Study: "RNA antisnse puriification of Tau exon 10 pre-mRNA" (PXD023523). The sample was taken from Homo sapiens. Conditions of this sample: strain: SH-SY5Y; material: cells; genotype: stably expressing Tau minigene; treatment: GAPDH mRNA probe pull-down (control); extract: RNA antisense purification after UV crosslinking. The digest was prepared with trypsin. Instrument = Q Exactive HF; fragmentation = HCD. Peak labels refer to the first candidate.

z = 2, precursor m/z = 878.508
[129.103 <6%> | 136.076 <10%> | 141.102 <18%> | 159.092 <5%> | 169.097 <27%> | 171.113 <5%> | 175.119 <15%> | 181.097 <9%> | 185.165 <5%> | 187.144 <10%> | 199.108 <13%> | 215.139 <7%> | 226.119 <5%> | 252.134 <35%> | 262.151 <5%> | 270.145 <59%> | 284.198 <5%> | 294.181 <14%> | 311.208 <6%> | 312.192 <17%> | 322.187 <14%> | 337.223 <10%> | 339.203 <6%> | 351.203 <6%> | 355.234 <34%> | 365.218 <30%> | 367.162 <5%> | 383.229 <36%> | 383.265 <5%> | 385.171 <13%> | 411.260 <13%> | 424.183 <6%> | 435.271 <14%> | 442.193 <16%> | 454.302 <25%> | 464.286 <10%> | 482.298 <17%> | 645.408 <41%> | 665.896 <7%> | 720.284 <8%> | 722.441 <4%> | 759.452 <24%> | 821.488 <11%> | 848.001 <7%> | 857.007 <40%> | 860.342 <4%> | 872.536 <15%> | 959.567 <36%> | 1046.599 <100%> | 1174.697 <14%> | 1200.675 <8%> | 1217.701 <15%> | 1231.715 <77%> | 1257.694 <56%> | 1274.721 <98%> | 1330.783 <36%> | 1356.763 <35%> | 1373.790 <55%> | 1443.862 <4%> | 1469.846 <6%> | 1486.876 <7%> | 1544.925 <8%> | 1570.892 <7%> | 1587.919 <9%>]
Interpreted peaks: 175.119 (y1 +R) | 322.187 (y2 +F) | 435.271 (y3 +L) | 645.408 (y5 +PI) | 759.452 (y6 +N) | 872.536 (y7 +L) | 959.567 (y8 +S) | 1046.599 (y9 +S) | 1217.701 (y10 +K[Carbamyl]) | 1274.721 (y11 +G) | 1373.790 (y12 +V) | 1486.876 (y13 +I) | 1587.919 (y14 +T) | 169.097 (b2 +AP) | 270.145 (b3 +T) | 383.229 (b4 +I) | 482.298 (b5 +V) | 1200.675 (y10-NH3) | 1257.694 (y11-NH3) | 1356.763 (y12-NH3) | 1469.846 (y13-NH3) | 1570.892 (y14-NH3) | 252.134 (b3-H2O) | 365.218 (b4-H2O) | 464.286 (b5-H2O) | 141.102 (a2) | 355.234 (a4) | 454.302 (a5) | 171.113 (int. PT-CO) | 181.097 (int. PT-H2O) | 187.144 (int. TI-CO) | 199.108 (int. PT) | 215.139 (int. TI) | 294.181 (int. PTI-H2O) | 312.192 (int. PTI) | 411.260 (int. PTIV)
Best match: APTIVGK[Carbamyl]SSLNPILFR 0.90
Formula: C80H134N22O22 | Explained intensity: 74% | Backbone bonds with an ion: 13 of 15 | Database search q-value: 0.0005 | Taxon: Homo sapiens | Precursor neutral mass: 1755.001 Da | Order taken from the database: A1-P2, P12-I13